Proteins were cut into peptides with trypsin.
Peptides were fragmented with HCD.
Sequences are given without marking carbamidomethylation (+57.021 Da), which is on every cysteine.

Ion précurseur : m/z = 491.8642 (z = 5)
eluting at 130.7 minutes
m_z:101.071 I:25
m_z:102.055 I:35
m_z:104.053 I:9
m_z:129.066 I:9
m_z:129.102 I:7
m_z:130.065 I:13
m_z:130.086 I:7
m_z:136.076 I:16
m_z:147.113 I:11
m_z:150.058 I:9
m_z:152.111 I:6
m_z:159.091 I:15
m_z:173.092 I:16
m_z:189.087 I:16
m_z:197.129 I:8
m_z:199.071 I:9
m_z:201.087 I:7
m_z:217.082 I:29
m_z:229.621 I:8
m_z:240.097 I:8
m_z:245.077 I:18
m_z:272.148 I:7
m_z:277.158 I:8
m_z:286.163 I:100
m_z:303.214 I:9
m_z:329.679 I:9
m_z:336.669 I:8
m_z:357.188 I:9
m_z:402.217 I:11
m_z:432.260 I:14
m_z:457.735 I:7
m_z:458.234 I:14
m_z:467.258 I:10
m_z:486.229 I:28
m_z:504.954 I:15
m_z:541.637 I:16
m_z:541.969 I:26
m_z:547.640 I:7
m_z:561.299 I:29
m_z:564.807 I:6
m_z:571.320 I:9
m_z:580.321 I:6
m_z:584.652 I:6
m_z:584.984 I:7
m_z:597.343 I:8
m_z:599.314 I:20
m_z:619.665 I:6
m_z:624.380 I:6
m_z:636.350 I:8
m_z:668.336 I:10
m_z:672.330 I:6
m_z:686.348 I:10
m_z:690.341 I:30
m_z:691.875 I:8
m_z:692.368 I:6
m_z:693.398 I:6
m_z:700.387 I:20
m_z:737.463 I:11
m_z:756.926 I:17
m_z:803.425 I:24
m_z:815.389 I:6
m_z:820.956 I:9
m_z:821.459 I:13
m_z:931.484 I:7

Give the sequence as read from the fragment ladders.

Precursor m/z 491.8642 at 5+ works out to 2454.285 Da neutral mass.

Here is the y series, read from the C-terminus and starting from water plus a proton (19.018):
y1 147.113: +128.095 = K
y2 303.214: +156.101 = R
y3 432.260: +129.046 = E
y4 561.299: +129.039 = E
y5 690.341: +129.042 = E
y6 803.425: +113.084 = L/I
y7 931.484: +128.059 = Q
From: last y ion; to: whole peptide (MH+); difference: 1523.81 = residues not identified by this step

b ions read from the N-terminal end; the starting point is a proton (1.007):
b2 201.087: +200.080 = possibly A + E (order not shown)
b3 357.188: +156.101 = R
b4 486.229: +129.041 = E
b5 599.314: +113.085 = L/I
b6 686.348: +87.034 = S
b7 815.389: +129.041 = E

The complement of y 931.484 lies 709.43 from b 815.389: residues not identified by this step

Putting the steps together: [200.080 Da]RELSE[709.43 Da]QLEEERK. This is not a full sequence. L = Leu or Ile.

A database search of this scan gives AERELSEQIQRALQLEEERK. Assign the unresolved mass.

200.080: AE, 200.080 by calculation
709.43: QIQRAL, 709.424 by calculation
The whole peptide comes to 2454.283 Da, against 2454.285 measured.

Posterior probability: 0.99
Labelled peaks:
* 147.11 = y1
* 303.21 = y2
* 152.11 = y2++
* 432.26 = y3
* 561.30 = y4
* 690.34 = y5
* 803.43 = y6
* 402.22 = y6++
* 931.48 = y7
* 700.39 = y11++
* 467.26 = y11+++
* 756.93 = y12++
* 504.95 = y12+++
* 820.96 = y13++
* 547.64 = y13+++
* 619.67 = y15+++
* 201.09 = b2
* 357.19 = b3
* 486.23 = b4
* 599.31 = b5
* 686.35 = b6
* 815.39 = b7
* 129.10 = y1-H2O
* 130.09 = y1-NH3
* 272.15 = y4-H2O++
* 672.33 = y5-H2O
* 336.67 = y5-H2O++
* 457.74 = y7-NH3++
* 691.88 = y11-NH3++
* 668.34 = b6-H2O
* 173.09 = a2
* 458.23 = a4
* 571.32 = a5
* 189.09 = int(SE-CO)
* 199.07 = int(SE-H2O)
* 217.08 = int(SE)
* 101.07 = imm(Q)
* 102.06 = imm(E)
* 821.46 = y13++ iso1